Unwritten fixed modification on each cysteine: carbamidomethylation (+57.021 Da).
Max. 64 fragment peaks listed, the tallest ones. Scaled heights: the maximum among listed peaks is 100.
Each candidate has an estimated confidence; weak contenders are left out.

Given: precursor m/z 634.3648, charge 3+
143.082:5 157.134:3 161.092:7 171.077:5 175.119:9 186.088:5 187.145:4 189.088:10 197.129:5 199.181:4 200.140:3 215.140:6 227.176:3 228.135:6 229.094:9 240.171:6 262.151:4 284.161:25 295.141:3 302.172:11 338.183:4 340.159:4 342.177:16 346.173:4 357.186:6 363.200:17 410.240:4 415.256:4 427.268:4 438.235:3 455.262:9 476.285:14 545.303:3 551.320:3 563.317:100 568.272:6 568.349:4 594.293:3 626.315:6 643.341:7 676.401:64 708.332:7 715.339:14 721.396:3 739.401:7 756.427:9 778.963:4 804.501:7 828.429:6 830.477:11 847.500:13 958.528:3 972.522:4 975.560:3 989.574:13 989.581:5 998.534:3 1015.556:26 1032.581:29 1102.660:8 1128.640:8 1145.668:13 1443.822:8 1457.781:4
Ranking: {"STLLNNLLGQK[Carbamyl]ISITSR": "90%"}
Molecular formula: C81H145N25O27 | Calculated monoisotopic mass: 1900.0742 Da | Mass error: -0.8 ppm | Cleavages seen: 14 of 16 | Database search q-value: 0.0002 | Observed mass: 1900.073 Da | Order taken from the database: S1-T2
Fragment ions: 161.092 -> a(2) | 171.077 -> b(2)-18 | 175.119 -> y(1) | 186.088 -> GQ internal | 187.145 -> TL-28 internal | 189.088 -> b(2) | 197.129 -> TL-18 internal | 199.181 -> LL-28 internal | 200.140 -> LN-28 internal | 215.140 -> TL internal | 227.176 -> LL internal | 228.135 -> LN internal | 229.094 -> NN internal | 262.151 -> y(2) | 284.161 -> b(3)-18 | 302.172 -> b(3) | 342.177 -> LNN internal | 346.173 -> y(3)-17 | 357.186 -> GQK[Carbamyl] internal | 363.200 -> y(3) | 415.256 -> b(4) | 455.262 -> LLNN internal | 476.285 -> y(4) | 545.303 -> y(5)-18 | 563.317 -> y(5) | 626.315 -> b(6)-17 | 643.341 -> b(6) | 676.401 -> y(6) | 739.401 -> b(7)-17 | 756.427 -> b(7) | 830.477 -> y(7)-17 | 847.500 -> y(7) | 958.528 -> y(8)-17 | 975.560 -> y(8) | 1015.556 -> y(9)-17 | 1032.581 -> y(9) | 1128.640 -> y(10)-17 | 1145.668 -> y(10)

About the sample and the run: The sample was taken from Enterobacter cloacae. The sample: strain: ATCC 23355; material: cell lysate; extract: streptavidin enrichment of click-labelled proteins. Peptides were produced with trypsin as the protease. Measured on Q Exactive Plus. The peak lists were processed by MaxQuant, which moves fragments of known charge to their 1+ m/z.